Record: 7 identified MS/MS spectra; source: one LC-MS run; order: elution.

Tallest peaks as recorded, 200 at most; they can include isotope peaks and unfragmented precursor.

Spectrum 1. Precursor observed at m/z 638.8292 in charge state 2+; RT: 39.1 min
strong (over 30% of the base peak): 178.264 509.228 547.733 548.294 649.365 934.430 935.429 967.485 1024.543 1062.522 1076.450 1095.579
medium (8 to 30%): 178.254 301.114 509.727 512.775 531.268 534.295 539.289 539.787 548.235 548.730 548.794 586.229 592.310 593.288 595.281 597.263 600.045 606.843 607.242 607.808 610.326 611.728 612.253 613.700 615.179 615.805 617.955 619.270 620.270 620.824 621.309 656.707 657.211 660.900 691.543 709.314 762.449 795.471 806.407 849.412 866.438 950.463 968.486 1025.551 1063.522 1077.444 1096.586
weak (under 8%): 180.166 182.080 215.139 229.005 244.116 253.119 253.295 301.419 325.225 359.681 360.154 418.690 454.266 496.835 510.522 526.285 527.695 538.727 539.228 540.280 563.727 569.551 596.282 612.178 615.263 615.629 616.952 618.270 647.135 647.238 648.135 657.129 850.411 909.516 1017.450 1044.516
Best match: ITKPQNLNDAY, 0.99
Cleavages seen: 7 of 10 | From protein: Sorting nexin-3 (SNX3, O60493) | Location: 12-22 | Order taken from the database: I1-T2, P4-Q5, N6-L7
Explained peaks: 182.080 (y1) | 215.139 (b2) | 253.119 (y2) | 301.114 (int NDA) | 325.225 (b3-18) | 512.775 (b9^2) | 539.289 (b10-18^2) | 539.787 (b10-18^2 isotope) | 548.294 (b10^2) | 548.794 (b10^2 isotope) | 709.314 (y6) | 795.471 (b7) | 909.516 (b8) | 934.430 (y8) | 935.429 (y8 isotope) | 1024.543 (b9) | 1025.551 (b9 isotope) | 1044.516 (y9-18) | 1062.522 (y9) | 1063.522 (y9 isotope) | 1095.579 (b10) | 1096.586 (b10 isotope)

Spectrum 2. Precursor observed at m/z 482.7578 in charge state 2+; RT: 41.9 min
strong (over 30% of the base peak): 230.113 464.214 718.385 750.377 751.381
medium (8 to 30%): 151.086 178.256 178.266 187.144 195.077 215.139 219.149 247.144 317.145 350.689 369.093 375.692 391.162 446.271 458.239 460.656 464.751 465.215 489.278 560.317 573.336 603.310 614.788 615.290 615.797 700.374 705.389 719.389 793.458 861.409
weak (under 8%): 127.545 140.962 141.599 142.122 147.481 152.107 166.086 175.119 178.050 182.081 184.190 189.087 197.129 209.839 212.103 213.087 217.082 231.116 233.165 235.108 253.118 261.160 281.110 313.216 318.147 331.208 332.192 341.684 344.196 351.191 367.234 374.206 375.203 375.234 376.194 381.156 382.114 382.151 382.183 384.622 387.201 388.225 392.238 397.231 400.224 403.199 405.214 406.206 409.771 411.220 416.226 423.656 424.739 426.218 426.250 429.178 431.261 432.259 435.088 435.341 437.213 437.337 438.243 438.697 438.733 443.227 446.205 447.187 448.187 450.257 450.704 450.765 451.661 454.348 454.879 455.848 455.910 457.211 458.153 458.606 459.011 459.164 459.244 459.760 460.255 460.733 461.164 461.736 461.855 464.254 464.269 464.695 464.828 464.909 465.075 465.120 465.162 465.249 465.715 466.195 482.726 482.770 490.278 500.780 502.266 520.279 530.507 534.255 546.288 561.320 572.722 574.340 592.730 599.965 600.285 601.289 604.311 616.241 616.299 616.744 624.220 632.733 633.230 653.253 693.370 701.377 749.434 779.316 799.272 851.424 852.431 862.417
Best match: LTFGDVANK, 0.99
Cleavages seen: 6 of 8 | Order taken from the database: A7-K9
Explained peaks: 187.144 (a2) | 197.129 (b2-18) | 215.139 (b2) | 332.192 (y3) | 344.196 (b3-18) | 375.692 (y7^2) | 376.194 (y7^2 isotope) | 426.218 (y8^2) | 431.261 (y4) | 534.255 (b5) | 546.288 (y5) | 603.310 (y6) | 604.311 (y6 isotope) | 750.377 (y7) | 751.381 (y7 isotope) | 851.424 (y8) | 852.431 (y8 isotope)

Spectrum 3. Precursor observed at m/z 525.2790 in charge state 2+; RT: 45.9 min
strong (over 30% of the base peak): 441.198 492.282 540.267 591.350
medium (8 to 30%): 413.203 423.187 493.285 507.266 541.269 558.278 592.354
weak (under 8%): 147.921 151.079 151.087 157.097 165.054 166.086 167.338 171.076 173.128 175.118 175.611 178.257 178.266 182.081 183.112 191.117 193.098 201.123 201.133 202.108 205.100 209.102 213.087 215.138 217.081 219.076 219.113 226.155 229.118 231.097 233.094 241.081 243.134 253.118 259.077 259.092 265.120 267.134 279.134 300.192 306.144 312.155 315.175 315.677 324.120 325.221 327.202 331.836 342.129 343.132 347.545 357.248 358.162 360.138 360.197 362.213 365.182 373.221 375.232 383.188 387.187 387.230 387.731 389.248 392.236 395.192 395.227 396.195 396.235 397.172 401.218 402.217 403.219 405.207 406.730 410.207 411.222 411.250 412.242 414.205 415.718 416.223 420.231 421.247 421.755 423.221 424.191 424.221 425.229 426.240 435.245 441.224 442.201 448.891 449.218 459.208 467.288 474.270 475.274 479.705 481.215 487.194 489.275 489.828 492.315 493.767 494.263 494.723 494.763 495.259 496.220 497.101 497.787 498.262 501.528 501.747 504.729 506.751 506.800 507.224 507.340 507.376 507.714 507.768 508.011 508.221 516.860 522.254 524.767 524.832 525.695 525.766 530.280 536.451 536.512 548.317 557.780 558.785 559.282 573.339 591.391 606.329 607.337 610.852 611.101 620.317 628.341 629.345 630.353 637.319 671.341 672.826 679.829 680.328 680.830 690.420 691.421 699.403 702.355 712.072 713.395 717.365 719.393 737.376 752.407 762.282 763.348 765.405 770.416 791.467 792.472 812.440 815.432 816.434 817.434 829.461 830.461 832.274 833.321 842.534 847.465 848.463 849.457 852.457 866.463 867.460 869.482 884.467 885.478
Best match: EETVVPKTF, 0.99
Cleavages seen: 7 of 8 | From protein: Zinc finger protein 7 (ZNF7, P17097) | Location: 155-163 | Order taken from the database: none
Explained peaks: 166.086 (y1) | 173.128 (int TV-28) | 183.112 (int TV-18) | 201.123 (int TV) | 226.155 (int PK) | 231.097 (a2) | 241.081 (b2-18) | 259.092 (b2) | 267.134 (y2) | 300.192 (int TVV) | 325.221 (int VPK) | 327.202 (int PKT) | 342.129 (b3-18) | 343.132 (b3-18 isotope) | 360.138 (b3) | 387.230 (y7-18^2) | 387.731 (y7-18^2 isotope) | 395.227 (y3) | 441.198 (b4-18) | 442.201 (b4-18 isotope) | 459.208 (b4) | 474.270 (y4-18) | 475.274 (y4-18 isotope) | 492.282 (y4) | 493.285 (y4 isotope) | 530.280 (a5) | 540.267 (b5-18) | 541.269 (b5-18 isotope) | 558.278 (b5) | 559.282 (b5 isotope) | 573.339 (y5-18) | 591.350 (y5) | 592.354 (y5 isotope) | 637.319 (b6-18) | 690.420 (y6) | 691.421 (y6 isotope) | 791.467 (y7) | 792.472 (y7 isotope) | 866.463 (b8-18) | 867.460 (b8-18 isotope) | 884.467 (b8) | 885.478 (b8 isotope)

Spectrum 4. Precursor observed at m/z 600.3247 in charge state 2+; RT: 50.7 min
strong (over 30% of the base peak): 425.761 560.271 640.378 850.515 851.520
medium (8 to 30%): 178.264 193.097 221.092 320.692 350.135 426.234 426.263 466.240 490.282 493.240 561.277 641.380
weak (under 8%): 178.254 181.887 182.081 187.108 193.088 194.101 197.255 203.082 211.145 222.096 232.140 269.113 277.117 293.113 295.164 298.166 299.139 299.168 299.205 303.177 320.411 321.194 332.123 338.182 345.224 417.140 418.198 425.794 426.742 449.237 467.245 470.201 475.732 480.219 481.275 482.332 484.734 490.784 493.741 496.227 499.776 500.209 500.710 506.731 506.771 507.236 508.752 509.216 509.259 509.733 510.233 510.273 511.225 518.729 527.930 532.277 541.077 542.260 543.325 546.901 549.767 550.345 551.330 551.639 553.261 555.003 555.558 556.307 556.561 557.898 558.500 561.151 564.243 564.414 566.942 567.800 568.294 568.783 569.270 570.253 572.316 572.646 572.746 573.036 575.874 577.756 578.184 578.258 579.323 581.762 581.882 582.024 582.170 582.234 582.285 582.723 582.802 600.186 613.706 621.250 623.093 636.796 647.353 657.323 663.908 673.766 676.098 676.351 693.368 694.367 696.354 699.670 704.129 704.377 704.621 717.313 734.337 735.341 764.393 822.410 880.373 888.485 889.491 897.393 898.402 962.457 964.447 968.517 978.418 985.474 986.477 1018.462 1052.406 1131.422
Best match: GYEPLPPTIGR, 0.99
Cleavages seen: 6 of 10 | From protein: Mitochondrial carrier homolog 2 (MTCH2, Q9Y6C9) | Location: 31-41 | Order taken from the database: G1-Y2, P4-L5, P7-T8, G10-R11
Explained peaks: 193.097 (a2) | 194.101 (a2 isotope) | 203.082 (b2-18) | 211.145 (int PL) | 221.092 (b2) | 222.096 (b2 isotope) | 232.140 (y2) | 293.113 (int YE) | 320.692 (y6^2) | 321.194 (y6^2 isotope) | 332.123 (b3-18) | 345.224 (y3) | 350.135 (b3) | 425.761 (y8^2) | 426.263 (y8^2 isotope) | 481.275 (y9-18^2) | 490.282 (y9^2) | 490.784 (y9^2 isotope) | 532.277 (a5) | 542.260 (b5-18) | 543.325 (y5) | 560.271 (b5) | 561.277 (b5 isotope) | 640.378 (y6) | 641.380 (y6 isotope) | 657.323 (b6) | 850.515 (y8) | 851.520 (y8 isotope) | 968.517 (b9)
Another precursor seems to contribute: DVYENLYAGR/2 at m/z 600.29, with 303.177 (y3) | 466.240 (y4) | 579.323 (y5) | 621.250 (b5) | 693.368 (y6) | 734.337 (b6) | 822.410 (y7) | 897.393 (b7) | 985.474 (y8)

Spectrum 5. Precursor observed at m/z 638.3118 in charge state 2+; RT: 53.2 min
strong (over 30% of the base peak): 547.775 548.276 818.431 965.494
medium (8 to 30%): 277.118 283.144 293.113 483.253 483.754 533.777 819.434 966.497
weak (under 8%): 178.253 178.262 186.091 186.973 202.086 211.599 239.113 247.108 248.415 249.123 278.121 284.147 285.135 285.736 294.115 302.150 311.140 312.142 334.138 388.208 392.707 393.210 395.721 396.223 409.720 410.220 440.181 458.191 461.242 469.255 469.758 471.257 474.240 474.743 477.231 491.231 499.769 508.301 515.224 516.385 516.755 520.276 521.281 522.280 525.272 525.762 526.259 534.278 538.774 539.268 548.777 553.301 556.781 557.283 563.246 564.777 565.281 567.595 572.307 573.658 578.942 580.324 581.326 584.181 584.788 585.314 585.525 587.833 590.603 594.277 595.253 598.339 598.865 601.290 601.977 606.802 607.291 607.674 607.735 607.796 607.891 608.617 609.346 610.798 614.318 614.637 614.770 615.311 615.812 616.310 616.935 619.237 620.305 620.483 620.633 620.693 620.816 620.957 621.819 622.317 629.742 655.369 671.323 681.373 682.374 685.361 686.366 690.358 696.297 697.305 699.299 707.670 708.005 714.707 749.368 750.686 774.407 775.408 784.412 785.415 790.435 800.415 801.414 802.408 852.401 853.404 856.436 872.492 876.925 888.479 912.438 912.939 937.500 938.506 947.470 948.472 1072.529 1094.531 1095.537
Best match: FYIRTHFEY, 0.99
Cleavages seen: 8 of 8 | From protein: Tight junction protein 1 (TJP1, Q07157) | Location: 519-527 | Order taken from the database: none
Explained peaks: 239.113 (int TH) | 249.123 (int FE-28) | 277.118 (int FE) | 278.121 (int FE isotope) | 283.144 (a2) | 284.147 (a2 isotope) | 285.135 (int HF) | 293.113 (y2-18) | 294.115 (y2-18 isotope) | 311.140 (b2) | 312.142 (b2 isotope) | 409.720 (b6^2) | 410.220 (b6^2 isotope) | 440.181 (y3-18) | 458.191 (y3) | 483.253 (b7^2) | 483.754 (b7^2 isotope) | 508.301 (int IRTH) | 515.224 (int THFE) | 538.774 (b8-18^2) | 547.775 (b8^2) | 548.276 (b8^2 isotope) | 548.777 (b8^2 2nd isotope) | 564.777 (y8^2) | 565.281 (y8^2 isotope) | 580.324 (b4) | 581.326 (b4 isotope) | 595.253 (y4) | 681.373 (b5) | 682.374 (b5 isotope) | 696.297 (y5) | 697.305 (y5 isotope) | 790.435 (a6) | 800.415 (b6-18) | 801.414 (b6-18 isotope) | 818.431 (b6) | 819.434 (b6 isotope) | 852.401 (y6) | 853.404 (y6 isotope) | 937.500 (a7) | 938.506 (a7 isotope) | 965.494 (b7) | 966.497 (b7 isotope) | 1094.531 (b8) | 1095.537 (b8 isotope)

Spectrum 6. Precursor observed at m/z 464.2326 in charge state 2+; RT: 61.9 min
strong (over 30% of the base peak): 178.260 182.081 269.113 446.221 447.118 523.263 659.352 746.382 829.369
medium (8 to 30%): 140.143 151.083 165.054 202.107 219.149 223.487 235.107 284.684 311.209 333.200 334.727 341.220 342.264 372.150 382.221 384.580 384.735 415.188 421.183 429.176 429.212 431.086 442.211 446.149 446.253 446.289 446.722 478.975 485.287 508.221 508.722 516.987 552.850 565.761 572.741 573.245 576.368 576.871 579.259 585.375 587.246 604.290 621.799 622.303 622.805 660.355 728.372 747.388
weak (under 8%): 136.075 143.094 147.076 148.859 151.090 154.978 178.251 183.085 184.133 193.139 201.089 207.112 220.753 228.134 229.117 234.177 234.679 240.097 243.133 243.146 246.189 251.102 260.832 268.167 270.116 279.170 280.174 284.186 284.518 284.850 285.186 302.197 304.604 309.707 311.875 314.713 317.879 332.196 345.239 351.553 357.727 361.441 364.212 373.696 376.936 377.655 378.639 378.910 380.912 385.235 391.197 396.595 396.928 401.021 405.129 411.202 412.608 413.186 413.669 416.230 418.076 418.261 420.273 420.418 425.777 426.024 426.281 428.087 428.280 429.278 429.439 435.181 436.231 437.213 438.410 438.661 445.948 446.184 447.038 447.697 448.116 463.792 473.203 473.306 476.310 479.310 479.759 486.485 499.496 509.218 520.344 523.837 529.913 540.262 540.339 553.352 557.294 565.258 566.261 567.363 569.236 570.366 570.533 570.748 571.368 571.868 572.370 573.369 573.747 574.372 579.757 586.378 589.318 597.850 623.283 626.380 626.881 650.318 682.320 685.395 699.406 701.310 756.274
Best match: QVLGGGFSY, 0.95
Cleavages seen: 5 of 8 | From protein: Sulfhydryl oxidase 1 (QSOX1, O00391) | Location: 699-707 | Order taken from the database: Q1-V2, G6-F7
Explained peaks: 136.075 (immonium Y) | 182.081 (y1) | 183.085 (y1 isotope) | 228.134 (b2) | 251.102 (y2-18) | 269.113 (y2) | 270.116 (y2 isotope) | 341.220 (b3) | 473.203 (y4) | 569.236 (y6-18) | 587.246 (y6) | 659.352 (b7) | 660.355 (b7 isotope) | 682.320 (y7-18) | 728.372 (b8-18) | 746.382 (b8) | 747.388 (b8 isotope)

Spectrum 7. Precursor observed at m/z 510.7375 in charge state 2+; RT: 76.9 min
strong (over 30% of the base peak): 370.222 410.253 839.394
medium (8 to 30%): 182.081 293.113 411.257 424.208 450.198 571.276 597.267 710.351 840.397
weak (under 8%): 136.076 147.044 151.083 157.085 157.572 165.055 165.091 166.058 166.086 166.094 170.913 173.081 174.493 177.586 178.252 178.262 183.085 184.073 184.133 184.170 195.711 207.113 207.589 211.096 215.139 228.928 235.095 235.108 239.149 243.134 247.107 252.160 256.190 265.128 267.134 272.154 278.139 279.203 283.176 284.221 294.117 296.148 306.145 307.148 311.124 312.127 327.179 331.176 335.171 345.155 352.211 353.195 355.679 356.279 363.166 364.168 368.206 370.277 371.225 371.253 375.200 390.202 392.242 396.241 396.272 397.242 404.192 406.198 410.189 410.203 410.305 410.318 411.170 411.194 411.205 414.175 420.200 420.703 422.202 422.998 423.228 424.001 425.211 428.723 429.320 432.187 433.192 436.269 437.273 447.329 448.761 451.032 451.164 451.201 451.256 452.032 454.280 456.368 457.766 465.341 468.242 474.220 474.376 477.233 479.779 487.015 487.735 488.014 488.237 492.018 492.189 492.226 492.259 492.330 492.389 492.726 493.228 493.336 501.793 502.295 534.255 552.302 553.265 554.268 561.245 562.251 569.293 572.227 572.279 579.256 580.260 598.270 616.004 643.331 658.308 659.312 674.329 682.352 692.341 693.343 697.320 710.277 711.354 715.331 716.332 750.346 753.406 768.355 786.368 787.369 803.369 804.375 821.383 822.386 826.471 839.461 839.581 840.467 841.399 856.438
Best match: SFAGSFLEY, 0.99
Cleavages seen: 7 of 8 | From protein: PWWP domain-containing DNA repair factor 3A (PWWP3A, Q2TAK8) | Location: 503-511 | Order taken from the database: S1-F2
Explained peaks: 136.076 (immonium Y) | 182.081 (y1) | 183.085 (y1 isotope) | 207.113 (a2) | 215.139 (int LE-28) | 235.108 (b2) | 243.134 (int LE) | 293.113 (y2-18) | 294.117 (y2-18 isotope) | 306.145 (b3) | 307.148 (b3 isotope) | 311.124 (y2) | 312.127 (y2 isotope) | 335.171 (a4) | 345.155 (b4-18) | 363.166 (b4) | 364.168 (b4 isotope) | 390.202 (int FLE) | 406.198 (y3-18) | 422.202 (a5) | 424.208 (y3) | 425.211 (y3 isotope) | 432.187 (b5-18) | 433.192 (b5-18 isotope) | 450.198 (b5) | 451.201 (b5 isotope) | 477.233 (int SFLE) | 553.265 (y4-18) | 554.268 (y4-18 isotope) | 571.276 (y4) | 572.279 (y4 isotope) | 579.256 (b6-18) | 580.260 (b6-18 isotope) | 597.267 (b6) | 598.270 (b6 isotope) | 658.308 (y5) | 659.312 (y5 isotope) | 682.352 (a7) | 692.341 (b7-18) | 693.343 (b7-18 isotope) | 697.320 (y6-18) | 710.351 (b7) | 711.354 (b7 isotope) | 715.331 (y6) | 716.332 (y6 isotope) | 768.355 (y7-18) | 786.368 (y7) | 787.369 (y7 isotope) | 821.383 (b8-18) | 822.386 (b8-18 isotope) | 839.394 (b8) | 840.397 (b8 isotope) | 841.399 (b8 2nd isotope)

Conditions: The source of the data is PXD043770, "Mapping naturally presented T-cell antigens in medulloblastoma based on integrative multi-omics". This one is from Homo sapiens. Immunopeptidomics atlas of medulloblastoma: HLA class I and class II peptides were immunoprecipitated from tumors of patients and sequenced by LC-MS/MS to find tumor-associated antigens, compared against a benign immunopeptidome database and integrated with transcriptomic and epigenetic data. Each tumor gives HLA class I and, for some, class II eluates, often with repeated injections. Sample conditions: material: brain tumor tissue; clinical group: medulloblastoma; extract: HLA class I immunoprecipitation (W6/32). The workflow contained no protease digestion step. The mass spectrometer used was Orbitrap Fusion Lumos, with CID as the fragmentation method.